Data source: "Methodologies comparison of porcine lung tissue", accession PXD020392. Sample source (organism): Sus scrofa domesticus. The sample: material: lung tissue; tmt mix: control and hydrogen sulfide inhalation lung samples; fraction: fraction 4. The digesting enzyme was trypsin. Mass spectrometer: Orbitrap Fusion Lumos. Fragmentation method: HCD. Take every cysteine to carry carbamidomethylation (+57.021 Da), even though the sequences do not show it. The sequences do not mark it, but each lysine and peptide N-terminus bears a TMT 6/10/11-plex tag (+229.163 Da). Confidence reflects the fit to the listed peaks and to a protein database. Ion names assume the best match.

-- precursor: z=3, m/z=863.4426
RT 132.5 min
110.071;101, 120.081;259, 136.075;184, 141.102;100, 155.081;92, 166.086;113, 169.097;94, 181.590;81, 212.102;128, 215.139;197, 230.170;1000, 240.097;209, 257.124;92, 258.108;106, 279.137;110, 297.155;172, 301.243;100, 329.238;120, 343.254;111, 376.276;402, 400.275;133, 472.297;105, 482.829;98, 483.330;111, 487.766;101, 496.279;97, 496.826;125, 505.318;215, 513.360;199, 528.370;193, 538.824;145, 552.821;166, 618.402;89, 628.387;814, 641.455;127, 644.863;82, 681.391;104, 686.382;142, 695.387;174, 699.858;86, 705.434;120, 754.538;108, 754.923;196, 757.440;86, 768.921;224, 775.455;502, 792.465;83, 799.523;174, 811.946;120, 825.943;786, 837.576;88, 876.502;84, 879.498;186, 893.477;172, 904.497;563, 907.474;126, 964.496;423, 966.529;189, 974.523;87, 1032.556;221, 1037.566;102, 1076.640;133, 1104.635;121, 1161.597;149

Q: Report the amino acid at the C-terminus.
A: F, phenylalanine.

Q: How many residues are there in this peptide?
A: 20 residues in total.

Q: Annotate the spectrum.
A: y1+ = 166.09; b1+ = 343.25; b2+ = 472.30; b4+ = 757.44; b6++ = 496.28; b7+ = 1104.64; b7++ = 552.82; b9++ = 644.86; b10++ = 695.39; b11++ = 768.92; b12++ = 825.94; b13++ = 907.47; b14++ = 964.50; b6-NH3+ = 974.52; b6-NH3++ = 487.77; b10-H2O++ = 686.38; a7+ = 1076.64; internal-PAQ = 297.16; imm(H) = 110.07; imm(F) = 120.08; imm(Y) = 136.08; tag ion = 230.17

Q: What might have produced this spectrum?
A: {"LEERPHLPSTFNYNPAQQAF": 0.99}

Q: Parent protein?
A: CCR4-NOT transcription complex subunit 2 (CNOT2, A0A8D1RZP3), residues 559 to 578; it is shared, with other genes numbering 3.

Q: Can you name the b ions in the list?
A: b1, b2, b4, b6, b7, b9, b10, b11, b12, b13 and b14.

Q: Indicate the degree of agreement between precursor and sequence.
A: The calculated value is m/z 863.4414, and the resulting error is +1.4 ppm.

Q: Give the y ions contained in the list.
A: y1.